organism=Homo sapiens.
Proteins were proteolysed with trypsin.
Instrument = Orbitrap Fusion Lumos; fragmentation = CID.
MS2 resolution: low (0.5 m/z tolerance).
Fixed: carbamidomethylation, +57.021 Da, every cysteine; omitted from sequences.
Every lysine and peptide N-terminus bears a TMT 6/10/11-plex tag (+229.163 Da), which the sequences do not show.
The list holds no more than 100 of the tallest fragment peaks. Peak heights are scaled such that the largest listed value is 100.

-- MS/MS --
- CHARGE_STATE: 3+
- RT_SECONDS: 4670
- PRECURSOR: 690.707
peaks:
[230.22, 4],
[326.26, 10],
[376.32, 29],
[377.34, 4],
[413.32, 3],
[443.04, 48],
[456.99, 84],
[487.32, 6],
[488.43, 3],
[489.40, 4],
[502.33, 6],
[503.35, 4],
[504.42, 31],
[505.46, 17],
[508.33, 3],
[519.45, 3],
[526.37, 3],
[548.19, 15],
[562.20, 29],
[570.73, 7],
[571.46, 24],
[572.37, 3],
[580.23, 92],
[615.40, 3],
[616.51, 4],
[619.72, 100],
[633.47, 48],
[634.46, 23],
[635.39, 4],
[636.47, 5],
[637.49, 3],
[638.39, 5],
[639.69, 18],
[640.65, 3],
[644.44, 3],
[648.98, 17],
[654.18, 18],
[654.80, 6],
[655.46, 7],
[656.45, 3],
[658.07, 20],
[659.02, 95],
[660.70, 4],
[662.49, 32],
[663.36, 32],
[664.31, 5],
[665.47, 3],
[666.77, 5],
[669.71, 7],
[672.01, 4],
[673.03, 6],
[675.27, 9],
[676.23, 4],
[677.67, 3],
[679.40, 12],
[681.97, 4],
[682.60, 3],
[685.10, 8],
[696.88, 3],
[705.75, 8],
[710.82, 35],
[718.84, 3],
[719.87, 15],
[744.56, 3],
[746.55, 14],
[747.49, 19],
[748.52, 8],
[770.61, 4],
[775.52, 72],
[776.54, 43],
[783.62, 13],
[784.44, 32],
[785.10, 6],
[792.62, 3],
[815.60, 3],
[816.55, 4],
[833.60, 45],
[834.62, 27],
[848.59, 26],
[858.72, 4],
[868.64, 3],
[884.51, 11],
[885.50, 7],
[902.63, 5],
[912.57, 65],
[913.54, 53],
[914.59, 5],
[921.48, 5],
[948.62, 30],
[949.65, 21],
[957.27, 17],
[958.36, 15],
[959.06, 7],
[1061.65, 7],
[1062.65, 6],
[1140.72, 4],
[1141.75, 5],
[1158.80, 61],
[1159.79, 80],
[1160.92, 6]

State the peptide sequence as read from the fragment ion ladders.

Precursor record: m/z 690.707 | charge 3+ | neutral mass 2069.099 Da.

Start at 19.018 (water plus a proton) and follow the y series from the C-terminus:
y1 376.32: +357.30 = K(+229.16)
y2 504.42: +128.10 = Q
y3 633.47: +129.05 = E
y4 746.55: +113.08 = L/I
y5 833.60: +87.05 = S
y6 948.62: +115.02 = D
y7 1061.65: +113.03 = L/I
y8 1158.80: +97.15 = P
Subtracting the last y ion from MH+: 911.31 = an open gap

We read the b series from the N-terminus, starting from a proton (1.007):
b? 502.33: +501.32 = an open gap
b? 662.49: +160.16 = C(+57.02)
b? 775.52: +113.03 = L/I
b? 912.57: +137.05 = H

These steps get as far as [501.32]CLHPLDSLEQK, leaving the gaps open. Any L could be I.

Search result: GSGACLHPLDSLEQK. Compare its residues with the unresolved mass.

The gap of 501.32 is (+229.16)-GSGA, calculated 501.275.
Its calculated mass is 2069.098 Da, and the precursor gives 2069.099.

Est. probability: 99%
Peak identities: 376.32 -> y1, 504.42 -> y2, 633.47 -> y3, 746.55 -> y4, 833.60 -> y5, 948.62 -> y6, 1061.65 -> y7, 1158.80 -> y8, 580.23 -> y8²⁺, 785.10 -> y11²⁺, 502.33 -> b4, 662.49 -> b5, 775.52 -> b6, 912.57 -> b7, 456.99 -> b7²⁺, 562.20 -> b9²⁺, 619.72 -> b10²⁺, 815.60 -> y5-H2O, 816.55 -> y5-NH3, 639.69 -> y9-H2O²⁺, 413.32 -> b3-H2O, 644.44 -> b5-H2O, 654.18 -> b11-H2O²⁺, 747.49 -> a6, 685.10 -> parent-H2O³⁺, 377.34 -> y1 iso1, 634.46 -> y3 iso1, 776.54 -> b6 iso1, 834.62 -> y5 iso1, 949.65 -> y6 iso1